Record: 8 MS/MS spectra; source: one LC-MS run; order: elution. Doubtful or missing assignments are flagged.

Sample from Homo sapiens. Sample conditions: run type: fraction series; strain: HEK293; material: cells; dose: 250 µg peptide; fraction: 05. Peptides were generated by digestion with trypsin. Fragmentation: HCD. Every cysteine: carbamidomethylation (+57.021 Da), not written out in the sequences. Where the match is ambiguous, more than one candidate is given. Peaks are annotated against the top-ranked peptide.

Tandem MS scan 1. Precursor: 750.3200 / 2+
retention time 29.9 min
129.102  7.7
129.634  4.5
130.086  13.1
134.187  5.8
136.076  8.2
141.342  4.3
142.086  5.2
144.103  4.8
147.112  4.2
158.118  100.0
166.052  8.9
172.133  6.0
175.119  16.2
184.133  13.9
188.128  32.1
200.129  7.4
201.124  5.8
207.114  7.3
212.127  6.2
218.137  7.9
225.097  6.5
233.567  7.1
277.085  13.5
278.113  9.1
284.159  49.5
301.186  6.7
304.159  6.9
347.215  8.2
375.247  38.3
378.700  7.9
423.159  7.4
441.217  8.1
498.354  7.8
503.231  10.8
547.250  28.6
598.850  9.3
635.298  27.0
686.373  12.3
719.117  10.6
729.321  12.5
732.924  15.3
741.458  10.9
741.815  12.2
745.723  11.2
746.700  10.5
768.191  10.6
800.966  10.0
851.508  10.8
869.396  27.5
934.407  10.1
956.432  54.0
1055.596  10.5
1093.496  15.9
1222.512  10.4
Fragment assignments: y1+ at 175.119; y2+ at 304.159; y3+ at 441.217; y5+ at 635.298; y7+ at 869.396; y8+ at 956.432; y9+ at 1093.496; y9++ at 547.250; y10+ at 1222.512; b2+ at 278.113; parent-NH3++ at 741.815; Y immonium at 136.076
Sequence: (carb)-AYEHSAYGHHER, 99%

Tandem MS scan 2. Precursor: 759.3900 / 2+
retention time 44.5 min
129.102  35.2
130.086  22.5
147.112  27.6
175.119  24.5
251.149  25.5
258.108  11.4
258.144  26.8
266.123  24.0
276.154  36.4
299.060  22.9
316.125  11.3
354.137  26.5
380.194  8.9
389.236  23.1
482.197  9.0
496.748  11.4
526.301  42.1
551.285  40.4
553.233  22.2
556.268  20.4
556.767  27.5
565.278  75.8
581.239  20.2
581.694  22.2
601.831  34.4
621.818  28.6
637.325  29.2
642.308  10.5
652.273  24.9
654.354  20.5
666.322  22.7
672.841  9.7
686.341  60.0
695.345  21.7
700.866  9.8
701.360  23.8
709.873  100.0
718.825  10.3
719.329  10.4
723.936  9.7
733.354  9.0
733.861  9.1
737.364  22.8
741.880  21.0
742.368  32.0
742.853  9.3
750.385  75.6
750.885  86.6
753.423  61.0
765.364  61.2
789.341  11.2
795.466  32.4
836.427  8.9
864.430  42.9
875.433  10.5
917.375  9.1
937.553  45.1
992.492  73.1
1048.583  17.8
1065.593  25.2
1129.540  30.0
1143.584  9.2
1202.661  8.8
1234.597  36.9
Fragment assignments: y1+ at 147.112; y2+ at 276.154; y3+ at 389.236; y4+ at 526.301; y5+ at 654.354; y6+ at 753.423; y8+ at 937.553; y9+ at 1065.593; y10+ at 1202.661; y10++ at 601.831; y12++ at 709.873; b5+ at 581.239; b6+ at 652.273; b7+ at 765.364; b8+ at 864.430; b9+ at 992.492; b9++ at 496.748; b10+ at 1129.540; b10++ at 565.278; b11++ at 621.818; b12++ at 686.341; y1-H2O+ at 129.102; y1-NH3+ at 130.086; y2-H2O+ at 258.144; y5-NH3+ at 637.325; y9-NH3+ at 1048.583; y12-H2O++ at 700.866; y12-NH3++ at 701.360; b10-H2O++ at 556.268; b10-NH3++ at 556.767; a7+ at 737.364; a8+ at 836.427; parent-H2O++ at 750.385; parent-NH3++ at 750.885; HL internal at 251.149; HQ internal at 266.123; HLE internal at 380.194
Sequence: (ac)-GSEHQAIVQHLEK, 99%

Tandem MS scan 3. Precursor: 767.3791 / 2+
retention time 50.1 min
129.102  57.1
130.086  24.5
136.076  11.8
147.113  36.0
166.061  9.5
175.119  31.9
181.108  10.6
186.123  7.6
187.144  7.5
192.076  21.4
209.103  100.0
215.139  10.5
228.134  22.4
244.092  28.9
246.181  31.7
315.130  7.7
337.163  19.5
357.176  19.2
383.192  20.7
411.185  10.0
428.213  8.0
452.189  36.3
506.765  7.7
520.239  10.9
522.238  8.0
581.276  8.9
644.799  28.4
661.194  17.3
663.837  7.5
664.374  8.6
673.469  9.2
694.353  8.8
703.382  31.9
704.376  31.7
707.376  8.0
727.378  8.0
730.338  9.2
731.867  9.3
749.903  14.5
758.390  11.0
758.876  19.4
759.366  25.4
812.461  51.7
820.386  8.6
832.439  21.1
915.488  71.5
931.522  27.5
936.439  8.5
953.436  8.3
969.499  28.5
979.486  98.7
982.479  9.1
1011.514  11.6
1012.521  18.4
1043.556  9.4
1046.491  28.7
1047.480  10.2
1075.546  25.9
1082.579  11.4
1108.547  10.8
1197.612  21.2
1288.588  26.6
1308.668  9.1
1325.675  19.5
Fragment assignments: y1+ at 147.113; y2+ at 246.181; y7+ at 832.439; y8+ at 969.499; y9+ at 1082.579; y10+ at 1197.612; y11+ at 1325.675; y12++ at 731.867; b2+ at 209.103; b3+ at 337.163; b4+ at 452.189; b11+ at 1288.588; b11++ at 644.799; y1-H2O+ at 129.102; y1-NH3+ at 130.086; a2+ at 181.108; parent-NH3++ at 758.876; QDI internal at 357.176
Sequence: AHQDIHTQLQ(deam)DVK, 45%; alternatively AHQDIHTQ(deam)LQDVK, 45%
Too few site-determining ions to place the modification firmly.

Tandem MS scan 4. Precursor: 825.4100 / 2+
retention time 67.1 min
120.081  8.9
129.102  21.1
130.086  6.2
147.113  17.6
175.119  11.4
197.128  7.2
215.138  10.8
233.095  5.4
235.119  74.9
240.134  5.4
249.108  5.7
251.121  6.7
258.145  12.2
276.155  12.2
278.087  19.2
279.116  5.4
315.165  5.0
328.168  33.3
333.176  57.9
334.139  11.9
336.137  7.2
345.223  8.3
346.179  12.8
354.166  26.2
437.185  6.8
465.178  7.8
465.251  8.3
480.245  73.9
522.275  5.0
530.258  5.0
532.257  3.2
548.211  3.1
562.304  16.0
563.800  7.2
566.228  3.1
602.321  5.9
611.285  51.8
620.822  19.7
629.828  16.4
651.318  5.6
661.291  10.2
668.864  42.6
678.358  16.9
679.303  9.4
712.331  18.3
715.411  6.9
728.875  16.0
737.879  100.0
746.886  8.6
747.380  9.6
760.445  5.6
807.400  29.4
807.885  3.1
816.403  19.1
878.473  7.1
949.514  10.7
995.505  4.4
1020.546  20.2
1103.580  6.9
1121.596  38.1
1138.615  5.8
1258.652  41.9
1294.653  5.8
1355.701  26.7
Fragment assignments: y1+ at 175.119; y3+ at 345.223; y5+ at 602.321; y6+ at 715.411; y7+ at 878.473; y8+ at 949.514; y9+ at 1020.546; y10+ at 1121.596; y11+ at 1258.652; y11++ at 629.828; y12+ at 1355.701; y12++ at 678.358; y13++ at 746.886; y10-H2O+ at 1103.580; y11-H2O++ at 620.822; y13-H2O++ at 737.879; parent-H2O++ at 816.403
Sequence: (ac)-DHPHTAAYLQELGR, 90%

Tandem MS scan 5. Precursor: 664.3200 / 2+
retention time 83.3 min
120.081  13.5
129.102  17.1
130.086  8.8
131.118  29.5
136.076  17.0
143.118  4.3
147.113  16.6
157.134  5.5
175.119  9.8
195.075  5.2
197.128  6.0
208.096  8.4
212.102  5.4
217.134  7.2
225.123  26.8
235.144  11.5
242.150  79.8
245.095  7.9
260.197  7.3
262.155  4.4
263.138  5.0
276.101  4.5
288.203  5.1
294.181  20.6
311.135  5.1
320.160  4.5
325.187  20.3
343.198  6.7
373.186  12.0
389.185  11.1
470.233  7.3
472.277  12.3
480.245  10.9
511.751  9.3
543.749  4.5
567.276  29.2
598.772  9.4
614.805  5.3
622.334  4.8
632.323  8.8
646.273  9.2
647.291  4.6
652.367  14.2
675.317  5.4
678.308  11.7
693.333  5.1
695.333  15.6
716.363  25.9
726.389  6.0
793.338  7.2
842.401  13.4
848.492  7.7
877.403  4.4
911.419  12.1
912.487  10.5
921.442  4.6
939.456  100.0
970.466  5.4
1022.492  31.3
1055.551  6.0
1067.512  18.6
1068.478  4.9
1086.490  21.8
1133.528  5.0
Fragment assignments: y1+ at 147.113; y2+ at 294.181; y4+ at 480.245; y5+ at 567.276; y6+ at 695.333; y7+ at 842.401; y8+ at 939.456; y8++ at 470.233; y9+ at 1086.490; y9++ at 543.749; b2+ at 242.150; b3+ at 389.185; y1-H2O+ at 129.102; y1-NH3+ at 130.086; y6-NH3+ at 678.308; y8-H2O+ at 921.442; y9-CH4SO+ at 1022.492; y9-H2O+ at 1068.478; y9-CH4SO++ at 511.751; y10-H2O++ at 598.772; b2-NH3+ at 225.123; b3-CH4SO+ at 325.187; b9-CH4SO+ at 970.466; parent-CH4SO++ at 632.323; M(ox)P internal at 245.095; QM(ox) internal at 276.101; PFQ internal at 373.186; F immonium at 120.081
Sequence: LQM(ox)PFQSGEFK, 99%

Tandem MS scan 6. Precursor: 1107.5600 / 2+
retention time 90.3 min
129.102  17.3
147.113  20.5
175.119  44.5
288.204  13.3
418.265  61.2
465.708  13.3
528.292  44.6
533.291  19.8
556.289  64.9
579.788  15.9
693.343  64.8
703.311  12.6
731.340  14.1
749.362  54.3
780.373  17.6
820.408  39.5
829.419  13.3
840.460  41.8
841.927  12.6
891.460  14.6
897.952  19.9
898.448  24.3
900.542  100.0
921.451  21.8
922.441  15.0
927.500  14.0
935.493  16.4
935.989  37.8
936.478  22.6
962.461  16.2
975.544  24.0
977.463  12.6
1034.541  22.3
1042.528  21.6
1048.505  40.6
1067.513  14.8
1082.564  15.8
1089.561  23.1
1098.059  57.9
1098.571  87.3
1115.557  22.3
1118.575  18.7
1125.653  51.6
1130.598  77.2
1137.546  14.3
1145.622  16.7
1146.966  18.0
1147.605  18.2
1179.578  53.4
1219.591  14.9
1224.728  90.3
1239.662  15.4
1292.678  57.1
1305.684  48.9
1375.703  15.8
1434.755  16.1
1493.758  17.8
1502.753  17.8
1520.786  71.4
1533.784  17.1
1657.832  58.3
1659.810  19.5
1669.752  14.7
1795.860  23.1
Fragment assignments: y1+ at 147.113; y4+ at 418.265; y5+ at 533.291; y7+ at 749.362; y8+ at 820.408; y9+ at 921.451; y10+ at 1034.541; y11+ at 1147.605; y13+ at 1305.684; y15+ at 1520.786; y16+ at 1657.832; y16++ at 829.419; y17++ at 897.952; b5+ at 556.289; b6+ at 693.343; b7+ at 780.373; b11+ at 1179.578; b12+ at 1292.678; b17+ at 1795.860; b17++ at 898.448; b19++ at 977.463; y1-H2O+ at 129.102; y11-NH3+ at 1130.598; y15-H2O+ at 1502.753; b10-H2O+ at 1048.505; b13-H2O+ at 1375.703; b15-H2O+ at 1533.784; a5+ at 528.292; parent-H2O++ at 1098.059; parent-NH3++ at 1098.571
Sequence: SLAFHHSQSALLTASEDGTLK as its M+1 isotope, 90%

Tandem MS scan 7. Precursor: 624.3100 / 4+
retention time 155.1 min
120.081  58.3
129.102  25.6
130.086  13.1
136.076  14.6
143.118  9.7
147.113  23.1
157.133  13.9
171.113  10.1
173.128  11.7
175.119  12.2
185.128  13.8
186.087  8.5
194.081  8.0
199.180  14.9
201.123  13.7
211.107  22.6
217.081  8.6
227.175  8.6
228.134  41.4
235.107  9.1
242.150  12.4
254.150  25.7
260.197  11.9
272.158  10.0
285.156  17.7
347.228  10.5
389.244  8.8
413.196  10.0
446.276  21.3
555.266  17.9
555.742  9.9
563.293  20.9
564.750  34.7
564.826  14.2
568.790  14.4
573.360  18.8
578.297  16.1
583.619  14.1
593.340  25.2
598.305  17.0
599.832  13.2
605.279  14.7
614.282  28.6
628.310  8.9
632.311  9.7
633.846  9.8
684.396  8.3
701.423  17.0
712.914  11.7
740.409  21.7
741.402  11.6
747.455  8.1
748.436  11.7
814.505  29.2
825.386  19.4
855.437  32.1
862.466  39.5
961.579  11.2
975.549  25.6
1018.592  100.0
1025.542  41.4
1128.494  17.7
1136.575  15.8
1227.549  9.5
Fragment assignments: y1+ at 147.113; y3+ at 389.244; y4+ at 446.276; y5+ at 593.340; y6+ at 740.409; y7+ at 855.437; y9+ at 1025.542; y11++ at 633.846; b4+ at 563.293; b6+ at 825.386; b6++ at 413.196; b9+ at 1128.494; b9++ at 564.750; b10+ at 1227.549; b10++ at 614.282; y1-H2O+ at 129.102; y1-NH3+ at 130.086; y10-NH3+ at 1136.575; y10-NH3++ at 568.790; b9-H2O++ at 555.742; b10-H2O++ at 605.279; F immonium at 120.081; Y immonium at 136.076
Sequence: RKYDFDSSEVLQGLDFFGNKK as its M+1 isotope, 70%; alternatively RKYDFDSSEVLQ(deam)GLDFFGNKK, 15%
The extra dalton could be deamidation or an isotope peak.

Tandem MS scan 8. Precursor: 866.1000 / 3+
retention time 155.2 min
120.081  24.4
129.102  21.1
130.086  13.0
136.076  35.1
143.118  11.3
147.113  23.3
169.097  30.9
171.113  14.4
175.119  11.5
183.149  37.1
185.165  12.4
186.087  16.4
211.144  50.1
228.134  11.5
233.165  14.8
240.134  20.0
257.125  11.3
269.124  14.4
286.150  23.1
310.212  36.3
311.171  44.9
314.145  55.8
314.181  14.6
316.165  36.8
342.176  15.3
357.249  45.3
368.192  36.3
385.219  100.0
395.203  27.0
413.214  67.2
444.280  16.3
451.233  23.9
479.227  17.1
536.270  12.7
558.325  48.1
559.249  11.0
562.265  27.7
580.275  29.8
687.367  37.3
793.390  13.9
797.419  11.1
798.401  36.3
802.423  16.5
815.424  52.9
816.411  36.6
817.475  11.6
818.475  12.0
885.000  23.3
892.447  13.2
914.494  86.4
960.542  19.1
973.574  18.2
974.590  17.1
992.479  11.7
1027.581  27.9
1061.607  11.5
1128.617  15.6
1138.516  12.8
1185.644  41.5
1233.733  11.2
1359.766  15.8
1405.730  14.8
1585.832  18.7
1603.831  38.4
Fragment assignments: y1+ at 147.113; y3+ at 357.249; y4+ at 444.280; y6+ at 558.325; y7+ at 687.367; y8+ at 815.424; y9+ at 914.494; y10+ at 1027.581; y11+ at 1128.617; y12+ at 1185.644; y14+ at 1405.730; y16+ at 1603.831; y16++ at 802.423; b3+ at 186.087; b4+ at 257.125; b5+ at 314.145; b6+ at 413.214; b11+ at 992.479; y1-H2O+ at 129.102; y1-NH3+ at 130.086; y8-H2O+ at 797.419; y8-NH3+ at 798.401; y16-H2O+ at 1585.832; b6-H2O+ at 395.203; a5+ at 286.150; a6+ at 385.219; PA internal at 169.097; PI-CO internal at 183.149; PI internal at 211.144; VQ internal at 228.134; PAF internal at 316.165; PAFY internal at 479.227; PAFYT internal at 580.275; F immonium at 120.081; Y immonium at 136.076
Sequence: AGGAGVPAFYTPTGYGTLVQEGGSPIK as its M+1 isotope, 90%